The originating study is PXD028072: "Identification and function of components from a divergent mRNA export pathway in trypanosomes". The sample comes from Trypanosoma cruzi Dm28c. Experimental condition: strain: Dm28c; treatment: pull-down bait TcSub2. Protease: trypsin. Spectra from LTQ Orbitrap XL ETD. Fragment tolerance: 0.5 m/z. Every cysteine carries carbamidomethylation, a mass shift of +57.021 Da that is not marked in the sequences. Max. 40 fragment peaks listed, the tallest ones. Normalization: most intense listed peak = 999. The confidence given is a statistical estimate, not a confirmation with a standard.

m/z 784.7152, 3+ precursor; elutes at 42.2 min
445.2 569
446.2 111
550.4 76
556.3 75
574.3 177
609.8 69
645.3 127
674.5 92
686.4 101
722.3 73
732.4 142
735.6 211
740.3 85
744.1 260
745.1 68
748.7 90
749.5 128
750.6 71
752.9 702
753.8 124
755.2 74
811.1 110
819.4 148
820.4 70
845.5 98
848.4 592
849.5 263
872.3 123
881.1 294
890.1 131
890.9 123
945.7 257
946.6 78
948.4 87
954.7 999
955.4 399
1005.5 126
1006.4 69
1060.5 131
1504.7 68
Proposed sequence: HLVLSVQAPDGTEGESSAEPNSK
Chance of being right: 0.99
Mods: none
Formula: C98H158N28O39
Error: -0.1 ppm
Explained intensity: 74%
Cleavages seen: 9 of 22
Measured neutral mass: 2351.124 Da
Residues whose order the peaks leave open: H1-S5, V6-A8, P9-E13, P20-K23
Peak labels: 445.2 y4, 446.2 y4 M+1, 550.4 b5, 556.3 y5-H2O, 574.3 y5, 645.3 y6, 674.5 b13++, 732.4 y7, 744.1 y15-H2O++, 749.5 a7, 752.9 y15++, 811.1 b16++, 819.4 y8, 820.4 y8 M+1, 845.5 b17-H2O++, 848.4 b8, 849.5 b8 M+1, 881.1 b18-H2O++, 890.1 b18++, 948.4 y9, 954.7 b19++, 1005.5 y10, 1006.4 y10 M+1, 1060.5 b21++ or b10, 1504.7 y15